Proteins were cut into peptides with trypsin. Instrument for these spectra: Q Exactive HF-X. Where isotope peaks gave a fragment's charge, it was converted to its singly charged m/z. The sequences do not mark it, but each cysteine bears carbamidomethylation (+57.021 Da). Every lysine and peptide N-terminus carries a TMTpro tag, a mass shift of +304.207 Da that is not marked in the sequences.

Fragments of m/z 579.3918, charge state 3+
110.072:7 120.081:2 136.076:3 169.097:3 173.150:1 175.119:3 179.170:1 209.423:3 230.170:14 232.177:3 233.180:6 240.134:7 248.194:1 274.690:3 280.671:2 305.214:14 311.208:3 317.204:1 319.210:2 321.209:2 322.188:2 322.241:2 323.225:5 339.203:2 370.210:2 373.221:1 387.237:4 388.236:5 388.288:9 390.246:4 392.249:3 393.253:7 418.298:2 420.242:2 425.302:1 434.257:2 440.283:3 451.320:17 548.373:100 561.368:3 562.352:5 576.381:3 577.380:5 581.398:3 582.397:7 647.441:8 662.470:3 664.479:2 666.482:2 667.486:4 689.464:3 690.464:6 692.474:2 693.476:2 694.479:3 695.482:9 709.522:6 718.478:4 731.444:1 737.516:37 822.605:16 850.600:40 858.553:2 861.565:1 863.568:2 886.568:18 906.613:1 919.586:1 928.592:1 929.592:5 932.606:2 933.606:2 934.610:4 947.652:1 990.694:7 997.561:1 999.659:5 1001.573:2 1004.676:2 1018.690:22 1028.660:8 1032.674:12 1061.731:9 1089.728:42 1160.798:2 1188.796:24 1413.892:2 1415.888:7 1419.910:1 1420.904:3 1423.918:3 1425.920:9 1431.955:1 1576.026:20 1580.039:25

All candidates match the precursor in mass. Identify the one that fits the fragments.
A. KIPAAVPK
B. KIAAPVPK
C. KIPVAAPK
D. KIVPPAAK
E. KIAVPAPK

Final answer: A, KIPAAVPK. Matched b and y ion counts: 13 for A, 10 for B, 9 for C, 5 for D and 8 for E.

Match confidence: very high
Peak identities: 451.320 is y1; 548.373 is y2; 274.690 is y2^2; 647.441 is y3; 718.478 is y4; 886.568 is y6; 999.659 is y7; 737.516 is b1; 850.600 is b2; 947.652 is b3; 1018.690 is b4; 1089.728 is b5; 1188.796 is b6; 709.522 is a1; 822.605 is a2; 990.694 is a4; 1061.731 is a5; 1160.798 is a6; 169.097 is PA internal; 240.134 is PAA internal; 339.203 is PAAV internal; 305.214 is tag ion